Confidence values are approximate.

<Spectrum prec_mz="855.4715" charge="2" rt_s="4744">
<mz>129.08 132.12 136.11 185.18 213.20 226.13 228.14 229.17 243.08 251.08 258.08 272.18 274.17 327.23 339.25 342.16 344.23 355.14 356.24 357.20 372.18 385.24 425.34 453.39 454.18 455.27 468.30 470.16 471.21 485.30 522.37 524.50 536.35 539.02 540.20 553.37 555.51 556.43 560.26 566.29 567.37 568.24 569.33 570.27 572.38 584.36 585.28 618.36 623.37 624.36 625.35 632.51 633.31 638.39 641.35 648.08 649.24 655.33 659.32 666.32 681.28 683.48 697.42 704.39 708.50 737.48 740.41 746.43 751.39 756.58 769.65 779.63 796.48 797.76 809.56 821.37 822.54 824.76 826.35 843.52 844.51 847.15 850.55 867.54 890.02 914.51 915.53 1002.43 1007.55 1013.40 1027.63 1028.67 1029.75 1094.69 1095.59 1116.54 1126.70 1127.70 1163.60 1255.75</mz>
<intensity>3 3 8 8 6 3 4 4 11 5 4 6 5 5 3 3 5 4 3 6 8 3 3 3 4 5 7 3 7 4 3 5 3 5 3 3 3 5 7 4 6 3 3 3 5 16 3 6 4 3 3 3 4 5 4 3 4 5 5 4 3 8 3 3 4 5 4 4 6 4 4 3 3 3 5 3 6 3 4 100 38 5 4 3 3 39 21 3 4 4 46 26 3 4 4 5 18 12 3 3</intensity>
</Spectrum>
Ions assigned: 272.18 is y2+ +PR, 618.36 is y5+ +AFQ, 746.43 is y7+ +GA, 843.52 is y8+ +P, 914.51 is y9+ +A, 1027.63 is y10+ +L, 1126.70 is y11+ +V, 1255.75 is y12+ +E, 213.20 is b2+ +VL, 327.23 is b3+ +N, 455.27 is b4+ +Q, 584.36 is b5+ +E, 683.48 is b6+ +V, 796.48 is b7+ +L, 867.54 is b8+ +A, 1163.60 is b12+, 566.29 is b5-H2O+, 567.37 is b5-NH3+, 666.32 is b6-NH3+, 850.55 is b8-NH3+, 185.18 is a2+, 556.43 is a5+, 568.24 is b5-NH3+ 13C, 585.28 is b5+ 13C, 844.51 is y8+ 13C, 915.53 is y9+ 13C, 1028.67 is y10+ 13C, 1127.70 is y11+ 13C
ID: VLNQEVLAPGAAFQPR [confident]
Calculated monoisotopic mass: 1708.9261 Da
Precursor mass error: +1.4 ppm
Intensity explained: 58%
Cleavages seen: 11 of 15

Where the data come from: Enzyme: trypsin. Setup: Orbitrap Fusion, HCD. Fragment tolerance: 0.5 m/z.